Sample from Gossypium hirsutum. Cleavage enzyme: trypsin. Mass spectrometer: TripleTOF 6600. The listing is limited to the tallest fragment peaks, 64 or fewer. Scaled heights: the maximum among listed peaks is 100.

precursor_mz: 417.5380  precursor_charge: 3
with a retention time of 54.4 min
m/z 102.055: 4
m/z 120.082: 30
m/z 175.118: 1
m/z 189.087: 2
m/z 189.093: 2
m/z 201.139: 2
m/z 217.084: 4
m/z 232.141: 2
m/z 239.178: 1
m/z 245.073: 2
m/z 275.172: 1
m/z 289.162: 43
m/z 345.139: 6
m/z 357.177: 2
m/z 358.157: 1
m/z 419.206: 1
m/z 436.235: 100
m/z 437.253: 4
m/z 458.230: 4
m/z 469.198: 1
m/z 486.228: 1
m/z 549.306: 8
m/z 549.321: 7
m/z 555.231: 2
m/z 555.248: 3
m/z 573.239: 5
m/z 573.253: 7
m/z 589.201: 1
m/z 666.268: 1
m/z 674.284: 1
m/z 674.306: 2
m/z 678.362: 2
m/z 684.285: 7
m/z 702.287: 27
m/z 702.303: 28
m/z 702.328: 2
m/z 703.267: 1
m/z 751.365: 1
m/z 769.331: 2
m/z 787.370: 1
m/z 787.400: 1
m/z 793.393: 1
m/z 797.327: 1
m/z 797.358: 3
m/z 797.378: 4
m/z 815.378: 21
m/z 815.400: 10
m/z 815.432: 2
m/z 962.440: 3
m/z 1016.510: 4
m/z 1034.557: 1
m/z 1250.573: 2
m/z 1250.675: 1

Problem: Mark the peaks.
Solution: y1 +R at 175.118 | y2 +G at 232.141 | y3 +G at 289.162 | y4 +F at 436.235 | y5 +L at 549.321 | y6 +E at 678.362 | y7 +D at 793.393 | b2 +SE at 217.084 | b3 +Q at 345.139 | b4 +L at 458.230 | b5 +D at 573.253 | b6 +E at 702.287 | b7 +L at 815.378 | b8 +F at 962.440 | y4-NH3 at 419.206 | y9-H2O at 1016.510 | b5-H2O at 555.248 | b6-H2O at 684.285 | b7-H2O at 797.358 | a2 at 189.087 | int(QLD) at 357.177 | immonium E at 102.055 | immonium F at 120.082

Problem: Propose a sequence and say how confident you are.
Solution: SEQLDELFGGR [0.99]

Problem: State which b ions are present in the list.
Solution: b2, b3, b4, b5, b6, b7 and b8.

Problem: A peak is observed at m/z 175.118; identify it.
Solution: The signal at m/z 175.118 is annotated y1: the last residue (R), charge 1+.

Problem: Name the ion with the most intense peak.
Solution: That peak, m/z 436.235, is y4: the last 4 residues (FGGR), charge 1+.